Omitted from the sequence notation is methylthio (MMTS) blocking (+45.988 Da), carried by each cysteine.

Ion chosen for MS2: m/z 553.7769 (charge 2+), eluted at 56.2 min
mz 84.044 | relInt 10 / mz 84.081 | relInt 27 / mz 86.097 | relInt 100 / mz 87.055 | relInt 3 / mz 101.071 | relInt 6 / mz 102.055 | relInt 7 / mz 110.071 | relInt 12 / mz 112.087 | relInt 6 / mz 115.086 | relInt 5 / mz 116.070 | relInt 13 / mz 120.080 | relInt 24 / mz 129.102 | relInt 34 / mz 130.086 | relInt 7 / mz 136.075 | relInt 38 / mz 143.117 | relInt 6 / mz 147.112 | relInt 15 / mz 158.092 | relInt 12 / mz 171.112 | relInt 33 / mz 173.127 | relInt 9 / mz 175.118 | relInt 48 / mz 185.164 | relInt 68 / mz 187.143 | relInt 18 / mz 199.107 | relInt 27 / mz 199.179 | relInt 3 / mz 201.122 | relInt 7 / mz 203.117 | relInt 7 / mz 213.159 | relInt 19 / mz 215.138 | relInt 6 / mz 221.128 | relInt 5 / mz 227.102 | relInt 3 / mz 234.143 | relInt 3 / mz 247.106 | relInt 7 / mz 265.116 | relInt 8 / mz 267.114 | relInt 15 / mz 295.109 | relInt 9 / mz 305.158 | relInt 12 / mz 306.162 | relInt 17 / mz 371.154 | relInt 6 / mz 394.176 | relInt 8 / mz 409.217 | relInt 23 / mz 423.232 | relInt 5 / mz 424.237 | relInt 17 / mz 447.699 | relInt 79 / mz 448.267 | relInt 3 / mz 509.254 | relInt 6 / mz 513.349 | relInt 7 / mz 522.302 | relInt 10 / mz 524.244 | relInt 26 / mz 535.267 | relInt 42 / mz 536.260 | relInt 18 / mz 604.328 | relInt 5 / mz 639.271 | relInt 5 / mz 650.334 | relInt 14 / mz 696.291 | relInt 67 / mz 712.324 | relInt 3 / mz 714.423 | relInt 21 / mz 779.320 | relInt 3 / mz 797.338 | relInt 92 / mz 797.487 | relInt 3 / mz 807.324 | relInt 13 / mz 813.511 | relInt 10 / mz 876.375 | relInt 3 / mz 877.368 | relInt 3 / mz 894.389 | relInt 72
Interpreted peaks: y(1) +R at 175.12, y(3) +AY at 409.22, y(4) +D at 524.24, y(5) +D at 639.27, y(6) +G at 696.29, y(7) +T at 797.34, y(8) +P at 894.39, y(8)^2 at 447.70, b(2) +VL at 213.16, y(1)-17 at 158.09, y(8)-18 at 876.38, y(8)-17 at 877.37, a(2) at 185.16, int PT-28 at 171.11, int PT at 199.11, int PTGD at 371.15, L/I immonium at 86.10, R-17 immonium at 112.09, Y immonium at 136.08
Putative peptide: VLPTGDDAYR
Posterior probability: 0.99
Mass error: -1.0 ppm
Bond coverage: 7 of 9
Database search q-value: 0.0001
From protein: RNA-binding protein NAB6 (NAB6, Q03735)
Taxon: Saccharomyces cerevisiae
Residues the ladder does not order: V1-L2, A8-Y9

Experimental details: Source species: Saccharomyces cerevisiae. Sample conditions: material: whole cell lysate, affinity pulldown eluate; medium: YPD; time: mid-exponential phase. The peptides come from proteins digested with trypsin. The mass spectrometer used for acquisition was Q Exactive.